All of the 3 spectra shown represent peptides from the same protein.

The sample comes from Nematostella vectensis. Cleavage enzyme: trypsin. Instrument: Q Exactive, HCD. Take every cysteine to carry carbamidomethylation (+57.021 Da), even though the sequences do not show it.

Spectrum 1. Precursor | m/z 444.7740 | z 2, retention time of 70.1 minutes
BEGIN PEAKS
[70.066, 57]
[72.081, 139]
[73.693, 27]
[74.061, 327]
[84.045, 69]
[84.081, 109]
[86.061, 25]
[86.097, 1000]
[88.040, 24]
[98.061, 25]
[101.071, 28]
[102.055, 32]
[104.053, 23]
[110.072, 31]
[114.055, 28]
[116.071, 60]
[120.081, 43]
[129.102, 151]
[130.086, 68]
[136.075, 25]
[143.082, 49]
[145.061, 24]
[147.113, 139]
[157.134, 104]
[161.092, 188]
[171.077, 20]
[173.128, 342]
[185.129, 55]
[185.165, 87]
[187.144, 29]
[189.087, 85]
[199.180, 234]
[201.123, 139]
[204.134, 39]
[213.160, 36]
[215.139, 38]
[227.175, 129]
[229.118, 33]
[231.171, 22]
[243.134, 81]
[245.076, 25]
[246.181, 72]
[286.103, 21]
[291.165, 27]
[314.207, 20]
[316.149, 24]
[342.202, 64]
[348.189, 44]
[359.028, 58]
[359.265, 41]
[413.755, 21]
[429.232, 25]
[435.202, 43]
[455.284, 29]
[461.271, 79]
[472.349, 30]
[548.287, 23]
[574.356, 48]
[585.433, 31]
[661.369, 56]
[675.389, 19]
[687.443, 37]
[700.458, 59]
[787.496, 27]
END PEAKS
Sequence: TSDLLLVK
Est. probability: 99%
Matched peaks:
| m/z | ion |
|---|---|
| 86.097 | immonium L/I |
| 74.061 | a1 |
| 199.180 | internal-LL-CO |
| 161.092 | a2 |
| 129.102 | y1-H2O |
| 72.081 | immonium V |
| 147.113 | y1 |
| 201.123 | internal-DL-CO |
| 227.175 | internal-LL |
| 84.081 | immonium K-NH3 |
| 185.165 | internal-LV-CO |
| 189.087 | b2 |
| 246.181 | y2 |
| 130.086 | y1-NH3 |
| 342.202 | internal-DLL |
| 700.458 | y6 |
| 359.265 | y3 |
| 213.160 | internal-LV |
| 229.118 | internal-DL |
| 585.433 | y5 |
| 472.349 | y4 |
| 455.284 | internal-DLLL |
| 787.496 | y7 |
| 429.232 | internal-SDLL |
| 88.040 | immonium D |
| 316.149 | internal-SDL |
| 286.103 | b3-H2O |
| 171.077 | b2-H2O |

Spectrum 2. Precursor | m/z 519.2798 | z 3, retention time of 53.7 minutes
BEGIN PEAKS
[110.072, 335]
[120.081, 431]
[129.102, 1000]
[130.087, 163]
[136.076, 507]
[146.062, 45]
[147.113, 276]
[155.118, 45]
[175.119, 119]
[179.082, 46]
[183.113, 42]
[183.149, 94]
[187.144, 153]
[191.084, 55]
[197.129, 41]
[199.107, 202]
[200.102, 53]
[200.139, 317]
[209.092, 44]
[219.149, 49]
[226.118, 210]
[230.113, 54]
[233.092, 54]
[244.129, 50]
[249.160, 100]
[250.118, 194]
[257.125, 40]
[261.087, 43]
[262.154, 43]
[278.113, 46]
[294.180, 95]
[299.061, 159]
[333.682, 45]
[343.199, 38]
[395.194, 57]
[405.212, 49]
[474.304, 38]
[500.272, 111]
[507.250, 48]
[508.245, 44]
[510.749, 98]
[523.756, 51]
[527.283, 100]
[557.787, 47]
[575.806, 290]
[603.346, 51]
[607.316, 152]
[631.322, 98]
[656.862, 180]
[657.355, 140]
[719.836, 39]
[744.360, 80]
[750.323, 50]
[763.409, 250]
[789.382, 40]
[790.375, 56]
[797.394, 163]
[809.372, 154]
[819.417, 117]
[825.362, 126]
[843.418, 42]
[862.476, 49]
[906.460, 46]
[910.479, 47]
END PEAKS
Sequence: DKVVDHVNVQQFK
Est. probability: 99%
Matched peaks:
| m/z | ion |
|---|---|
| 129.102 | y1-H2O |
| 120.081 | immonium F |
| 110.072 | immonium H |
| 147.113 | y1 |
| 763.409 | y6 |
| 226.118 | b2-H2O |
| 656.862 | y11 2+ |
| 130.087 | y1-NH3 |
| 607.316 | y10 2+ |
| 500.272 | y8 2+ |
| 294.180 | y2 |
| 244.129 | b2 |
| 862.476 | y7 |
| 405.212 | y3-NH3 |
| 557.787 | y9 2+ |
| 343.199 | b3 |

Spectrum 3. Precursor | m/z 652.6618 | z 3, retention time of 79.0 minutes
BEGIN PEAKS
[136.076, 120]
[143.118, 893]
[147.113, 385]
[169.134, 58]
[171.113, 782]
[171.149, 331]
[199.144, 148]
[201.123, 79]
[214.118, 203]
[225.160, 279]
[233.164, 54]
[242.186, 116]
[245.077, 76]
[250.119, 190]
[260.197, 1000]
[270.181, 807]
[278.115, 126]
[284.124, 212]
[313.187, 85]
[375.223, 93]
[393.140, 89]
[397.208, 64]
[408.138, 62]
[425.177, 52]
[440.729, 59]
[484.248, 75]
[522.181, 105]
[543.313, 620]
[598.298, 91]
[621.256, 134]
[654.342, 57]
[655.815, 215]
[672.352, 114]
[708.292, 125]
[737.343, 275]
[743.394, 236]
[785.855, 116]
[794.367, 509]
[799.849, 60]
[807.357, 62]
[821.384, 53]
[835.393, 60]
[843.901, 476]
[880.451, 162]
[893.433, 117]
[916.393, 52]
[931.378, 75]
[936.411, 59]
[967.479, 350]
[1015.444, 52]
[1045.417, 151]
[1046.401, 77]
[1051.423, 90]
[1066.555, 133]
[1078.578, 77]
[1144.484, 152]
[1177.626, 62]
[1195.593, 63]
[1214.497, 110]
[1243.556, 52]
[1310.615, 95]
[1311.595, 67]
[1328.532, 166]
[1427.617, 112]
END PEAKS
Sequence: GLVVNYDEVSHAEPADIK
Est. probability: 99%
Matched peaks:
| m/z | ion |
|---|---|
| 260.197 | y2 |
| 143.118 | a2 |
| 270.181 | b3 |
| 171.113 | b2 |
| 543.313 | y5 |
| 794.367 | y14 2+ |
| 843.901 | y15 2+ |
| 147.113 | y1 |
| 967.479 | y9 |
| 171.149 | internal-VV-CO |
| 737.343 | y13 2+ |
| 743.394 | y7 |
| 655.815 | y12 2+ |
| 284.124 | internal-PAD |
| 214.118 | internal-VN |
| 250.119 | internal-NY-CO |
| 880.451 | y8 |
| 199.144 | internal-VV |
| 1066.555 | y10 |
| 278.115 | internal-NY |
| 136.076 | immonium Y |
| 893.433 | y16 2+ |
| 785.855 | y14-NH3 2+ |
| 242.186 | a3 |
| 672.352 | y6 |
| 522.181 | internal-NYDE |
| 1310.615 | y12 |
| 375.223 | y3 |
| 598.298 | y11 2+ |
| 393.140 | internal-NYD |
| 313.187 | internal-VVN |
| 245.077 | internal-DE |
| 484.248 | y9 2+ |
| 397.208 | internal-PADI |
| 1195.593 | y11 |
| 408.138 | internal-YDE |
| 835.393 | y15-NH3 2+ |
| 440.729 | y8 2+ |
| 654.342 | y6-H2O |
| 425.177 | internal-SHAE |

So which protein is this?
UTP--glucose-1-phosphate uridylyltransferase (NEMVEDRAFT_v1g178554, A7RIW3).

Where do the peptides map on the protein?
DKVVDHVNVQQFK (5-17), GLVVNYDEVSHAEPADIK (80-97), TSDLLLVK (390-397).

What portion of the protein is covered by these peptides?
8% coverage, from 39 of 500 residues.